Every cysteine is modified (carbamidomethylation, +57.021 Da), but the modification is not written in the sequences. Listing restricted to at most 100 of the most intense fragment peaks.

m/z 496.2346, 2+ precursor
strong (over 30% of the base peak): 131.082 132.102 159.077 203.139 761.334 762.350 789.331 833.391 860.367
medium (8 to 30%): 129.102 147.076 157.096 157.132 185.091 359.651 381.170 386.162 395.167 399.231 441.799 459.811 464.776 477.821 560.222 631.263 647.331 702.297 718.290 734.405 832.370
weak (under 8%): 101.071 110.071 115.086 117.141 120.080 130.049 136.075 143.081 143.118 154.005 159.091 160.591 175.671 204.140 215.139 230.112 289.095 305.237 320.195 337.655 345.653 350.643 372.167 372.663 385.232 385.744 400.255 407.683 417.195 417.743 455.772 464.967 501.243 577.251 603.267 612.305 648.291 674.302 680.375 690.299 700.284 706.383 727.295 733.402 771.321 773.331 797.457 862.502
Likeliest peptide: SAADRCGAAL (99%)
Modified residues: only the fixed ones; Calculated monoisotopic mass: 990.4553 Da; Explained intensity: 65%; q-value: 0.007; Observed mass: 990.455 Da; Stretches of unproven order: S1-A2, C6-G7
Assigned peaks: 115.086 int. AA-CO, 131.082 a2, 132.102 y1, 143.081 int. AA, 159.077 b2, 203.139 y2, 204.140 y2 M+1, 230.112 b3, 289.095 int. CGA, 350.643 b7-H2O^2+, 359.651 b7^2+, 386.162 b8-H2O^2+, 395.167 b8^2+, 417.195 y8^2+, 501.243 b5, 647.331 y6, 690.299 a7, 700.284 b7-H2O, 718.290 b7, 761.334 a8, 762.350 y7, 771.321 b8-H2O, 789.331 b8, 832.370 a9, 833.391 y8, 860.367 b9

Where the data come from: The digestion used chymotrypsin. The measurements were made on Orbitrap Fusion Lumos.